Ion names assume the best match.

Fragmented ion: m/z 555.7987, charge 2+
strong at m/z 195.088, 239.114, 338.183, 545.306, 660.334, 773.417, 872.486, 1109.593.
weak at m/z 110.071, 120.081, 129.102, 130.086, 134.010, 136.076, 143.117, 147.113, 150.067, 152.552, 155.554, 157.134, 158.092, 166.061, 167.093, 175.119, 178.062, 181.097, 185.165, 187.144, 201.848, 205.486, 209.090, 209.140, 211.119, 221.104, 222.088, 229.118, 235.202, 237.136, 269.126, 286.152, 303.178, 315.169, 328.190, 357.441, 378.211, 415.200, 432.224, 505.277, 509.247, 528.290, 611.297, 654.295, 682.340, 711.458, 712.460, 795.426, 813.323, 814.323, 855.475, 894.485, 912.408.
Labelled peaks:
  110.071 imm H
  158.092 y1-17
  175.119 y1
  209.140 int HV-28
  211.119 a2
  221.104 b2-18
  229.118 int LD
  237.136 int HV
  239.114 b2
  286.152 y2-17
  303.178 y2
  328.190 int VLD
  338.183 b3
  378.211 y6-18^2
  432.224 y3
  505.277 y8^2
  545.306 y4
  660.334 y5
  773.417 y6
  872.486 y7
First choice: THVLDIEQR - firm, 99%
Modified residues: none
Elemental formula: C47H79N15O16
Precursor mass error: -0.1 ppm
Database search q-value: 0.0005
Order not fixed by the main ion series: none

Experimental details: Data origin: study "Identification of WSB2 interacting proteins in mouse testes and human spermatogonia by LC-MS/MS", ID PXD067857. The study covers Homo sapiens and Mus musculus. Recorded for this sample: material: testis lysate; treatment: control IgG pull-down. Digestion enzyme: trypsin. Instrument: Orbitrap Fusion Lumos. The software merged each recognised isotope cluster into one peak at charge 1.